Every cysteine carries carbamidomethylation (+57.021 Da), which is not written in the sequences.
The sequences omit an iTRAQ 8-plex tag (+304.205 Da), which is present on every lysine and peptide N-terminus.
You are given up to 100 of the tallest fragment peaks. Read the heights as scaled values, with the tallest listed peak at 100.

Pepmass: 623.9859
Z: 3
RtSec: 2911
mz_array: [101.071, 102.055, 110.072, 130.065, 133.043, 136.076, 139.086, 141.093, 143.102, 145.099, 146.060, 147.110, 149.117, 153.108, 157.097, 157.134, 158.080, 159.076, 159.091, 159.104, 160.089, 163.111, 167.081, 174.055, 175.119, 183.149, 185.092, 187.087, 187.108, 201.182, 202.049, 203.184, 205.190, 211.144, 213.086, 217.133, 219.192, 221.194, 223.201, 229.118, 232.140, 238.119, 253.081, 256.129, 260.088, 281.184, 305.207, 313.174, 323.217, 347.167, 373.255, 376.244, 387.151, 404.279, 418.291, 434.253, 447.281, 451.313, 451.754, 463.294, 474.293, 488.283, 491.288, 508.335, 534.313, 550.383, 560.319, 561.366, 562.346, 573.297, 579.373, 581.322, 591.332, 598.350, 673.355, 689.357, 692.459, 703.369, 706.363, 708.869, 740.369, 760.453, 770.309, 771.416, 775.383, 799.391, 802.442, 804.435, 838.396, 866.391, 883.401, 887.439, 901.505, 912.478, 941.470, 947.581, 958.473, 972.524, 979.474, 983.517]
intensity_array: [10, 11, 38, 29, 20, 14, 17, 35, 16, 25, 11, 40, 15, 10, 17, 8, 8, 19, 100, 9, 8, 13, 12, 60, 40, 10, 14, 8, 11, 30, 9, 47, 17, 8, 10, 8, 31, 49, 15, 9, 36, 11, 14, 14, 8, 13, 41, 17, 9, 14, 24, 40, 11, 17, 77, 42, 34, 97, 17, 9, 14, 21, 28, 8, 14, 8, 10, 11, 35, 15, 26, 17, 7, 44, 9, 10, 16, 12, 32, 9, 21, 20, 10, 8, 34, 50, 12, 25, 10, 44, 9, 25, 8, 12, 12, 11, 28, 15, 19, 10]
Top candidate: EFW[Dioxidation]IAFDHDVVR, probability 0.90
Chemical formula: C80[13C]7H124N21[15N]O24 | Calculated mass: 1868.9364 Da | Precursor error: -0.3 ppm | Explained intensity: 21% | Residues the ladder does not order: none
Assignments: 102.055 is Imm-E | 110.072 is Imm-H | 159.091 is Imm-W | 175.119 is y1 | 313.174 is y5++ | 373.255 is y3 | 434.253 is b1 | 488.283 is y4 | 581.322 is b2 | 740.369 is y6 | 799.391 is b3 | 887.439 is y7 | 912.478 is b4 | 958.473 is y8 | 983.517 is b5

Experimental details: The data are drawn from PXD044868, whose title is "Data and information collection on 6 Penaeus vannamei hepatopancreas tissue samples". Sampled organism(s): Penaeus vannamei. Sample details: material: hepatopancreas; treatment: white spot syndrome virus infection; time: 12 h post infection. The digest was prepared with trypsin. Run on Q Exactive HF.